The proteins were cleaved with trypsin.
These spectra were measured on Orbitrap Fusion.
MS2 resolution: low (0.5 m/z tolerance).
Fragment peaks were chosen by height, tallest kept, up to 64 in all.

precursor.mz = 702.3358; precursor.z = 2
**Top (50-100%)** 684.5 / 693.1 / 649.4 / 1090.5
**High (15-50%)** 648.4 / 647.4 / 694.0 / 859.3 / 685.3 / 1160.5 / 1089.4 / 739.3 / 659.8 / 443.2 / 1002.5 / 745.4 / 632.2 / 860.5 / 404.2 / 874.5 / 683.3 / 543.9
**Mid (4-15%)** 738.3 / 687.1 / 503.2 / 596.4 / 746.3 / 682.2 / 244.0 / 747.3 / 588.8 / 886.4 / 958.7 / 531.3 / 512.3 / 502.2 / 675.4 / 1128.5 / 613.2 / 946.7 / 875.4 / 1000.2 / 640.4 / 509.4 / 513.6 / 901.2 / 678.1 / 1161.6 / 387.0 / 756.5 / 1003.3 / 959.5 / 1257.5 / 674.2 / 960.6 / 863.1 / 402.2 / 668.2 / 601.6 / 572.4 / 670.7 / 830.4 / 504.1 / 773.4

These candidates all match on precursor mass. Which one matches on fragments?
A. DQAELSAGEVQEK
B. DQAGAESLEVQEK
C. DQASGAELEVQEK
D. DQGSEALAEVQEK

Option C: DQASGAELEVQEK.

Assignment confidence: confident
Ion assignments: 404.2 is y3 +QEK, 503.2 is y4 +V, 632.2 is y5 +E, 745.4 is y6 +L, 874.5 is y7 +E, 1002.5 is y9 +GA, 1089.4 is y10 +S, 1160.5 is y11 +A, 244.0 is b2 +DQ, 402.2 is b4 +AS, 901.2 is b9, 1128.5 is b11 +VQ, 1257.5 is b12 +E, 502.2 is a6 or y9^2, 693.1 is prec-18^2, 875.4 is y7 M+1, 1003.3 is y9 M+1, 1161.6 is y11 M+1